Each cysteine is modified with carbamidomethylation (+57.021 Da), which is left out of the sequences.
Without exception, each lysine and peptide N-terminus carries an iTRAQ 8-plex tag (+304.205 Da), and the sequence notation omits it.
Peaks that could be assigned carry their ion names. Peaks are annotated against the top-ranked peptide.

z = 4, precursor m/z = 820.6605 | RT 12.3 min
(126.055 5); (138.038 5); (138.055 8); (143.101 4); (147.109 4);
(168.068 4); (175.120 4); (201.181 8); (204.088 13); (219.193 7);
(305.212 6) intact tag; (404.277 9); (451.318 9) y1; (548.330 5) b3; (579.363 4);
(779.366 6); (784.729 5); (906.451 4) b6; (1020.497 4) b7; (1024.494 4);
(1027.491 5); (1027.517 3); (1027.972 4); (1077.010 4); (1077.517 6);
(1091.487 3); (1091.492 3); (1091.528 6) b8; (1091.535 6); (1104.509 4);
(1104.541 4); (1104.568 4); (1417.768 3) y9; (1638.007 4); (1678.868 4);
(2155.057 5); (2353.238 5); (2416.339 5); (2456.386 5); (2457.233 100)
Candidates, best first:
* SGVNEDNAVQVDDSQPNQEEQLQK: fairly high
Chemical formula: C121[13C]14H219N39[15N]2O53
Monoisotopic mass: 3278.6112 Da
Share of listed intensity explained: 12%
Backbone bonds with an ion: 6 of 23
From protein: histone acetyltransferase (Ahy_A03g011405, A0A445DQM7)
Protein positions: 423-446
Species: Arachis hypogaea
Neutral mass: 3278.613 Da
Order not shown by the fragments: S1-V3, N4-D6, V9-Q15, P16-Q23

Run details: The origin of the sample is Arachis hypogaea. Sample conditions: run type: fraction series; material: shell; extract: high-pH reversed-phase peptide fraction; itraq channels: mixed treatment conditions. The proteins underwent trypsin digestion. Note that the instrument was TripleTOF 5600.